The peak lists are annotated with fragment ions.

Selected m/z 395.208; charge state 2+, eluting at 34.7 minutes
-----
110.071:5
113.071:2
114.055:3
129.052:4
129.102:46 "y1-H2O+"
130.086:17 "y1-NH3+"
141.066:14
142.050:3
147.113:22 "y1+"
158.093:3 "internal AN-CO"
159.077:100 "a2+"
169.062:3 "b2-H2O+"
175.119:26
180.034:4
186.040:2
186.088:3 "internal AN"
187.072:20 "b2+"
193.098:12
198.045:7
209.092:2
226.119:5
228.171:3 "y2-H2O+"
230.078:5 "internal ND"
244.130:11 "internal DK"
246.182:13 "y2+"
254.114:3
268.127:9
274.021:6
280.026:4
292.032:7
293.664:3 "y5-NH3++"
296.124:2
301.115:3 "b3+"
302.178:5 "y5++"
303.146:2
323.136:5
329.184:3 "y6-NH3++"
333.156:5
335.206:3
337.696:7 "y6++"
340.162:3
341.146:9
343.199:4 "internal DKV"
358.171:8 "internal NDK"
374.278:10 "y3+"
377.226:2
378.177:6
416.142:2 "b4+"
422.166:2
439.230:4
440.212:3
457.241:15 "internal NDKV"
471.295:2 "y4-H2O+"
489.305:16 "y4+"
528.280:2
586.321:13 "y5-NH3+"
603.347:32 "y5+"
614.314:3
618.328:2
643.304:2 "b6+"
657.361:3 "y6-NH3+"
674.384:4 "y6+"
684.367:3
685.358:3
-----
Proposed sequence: DANDKVK (very strong, 99%)
Modifications: none; Elemental formula: C32H56N10O13; Theoretical neutral mass: 788.4028 Da; Explained intensity: 68%; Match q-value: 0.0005; Residues the ladder does not order: none

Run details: Recorded for this sample: organism: human gut metagenome; material: feces; clinical group: healthy. Digestion protease: trypsin. The measurements used orbitrap as the mass spectrometer and HCD for fragmentation.